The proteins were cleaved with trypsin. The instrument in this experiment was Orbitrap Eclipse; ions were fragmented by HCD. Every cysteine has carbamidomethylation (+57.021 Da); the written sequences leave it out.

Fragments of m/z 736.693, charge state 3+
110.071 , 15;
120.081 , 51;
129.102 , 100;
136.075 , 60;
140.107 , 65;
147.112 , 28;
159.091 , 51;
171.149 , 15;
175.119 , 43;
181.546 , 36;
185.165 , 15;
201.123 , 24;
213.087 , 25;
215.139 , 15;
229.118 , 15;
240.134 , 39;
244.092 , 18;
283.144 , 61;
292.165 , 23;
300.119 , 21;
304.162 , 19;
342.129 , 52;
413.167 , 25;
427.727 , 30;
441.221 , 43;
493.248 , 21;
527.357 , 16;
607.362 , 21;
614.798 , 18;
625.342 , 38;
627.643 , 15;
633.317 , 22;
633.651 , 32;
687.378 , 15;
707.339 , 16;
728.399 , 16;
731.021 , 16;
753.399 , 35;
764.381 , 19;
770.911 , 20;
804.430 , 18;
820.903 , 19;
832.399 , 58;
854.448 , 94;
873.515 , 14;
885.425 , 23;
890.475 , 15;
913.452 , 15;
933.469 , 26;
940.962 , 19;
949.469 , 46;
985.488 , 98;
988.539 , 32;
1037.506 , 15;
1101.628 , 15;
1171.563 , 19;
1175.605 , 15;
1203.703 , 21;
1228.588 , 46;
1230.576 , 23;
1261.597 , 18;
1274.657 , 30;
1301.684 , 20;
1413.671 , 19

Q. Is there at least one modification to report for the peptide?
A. Yes, the following: propionylation on K14.

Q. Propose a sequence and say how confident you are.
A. FYKENLGQGWMTQK(+56.03)HER - fairly high, 90%

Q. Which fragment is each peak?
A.
y7	985.488
y6	854.448
a2	283.144
imm. Y	136.075
imm. F	120.081
imm. W	159.091
y15^2	949.469
y9	1228.588
y1	175.119
y3	441.221
y4	625.342
y5	753.399
y15^3 iso1	633.651
y6^2	427.727
internal YK	292.165
y14^2	885.425
y15^3	633.317
y7^2	493.248
y8	1171.563
y2	304.162
y15-NH3^2	940.962
y13^2	820.903
y11	1413.671
y9^2	614.798
internal EN	244.092
y11^2	707.339
parent-NH3^3	731.021
b9	1037.506
imm. H	110.071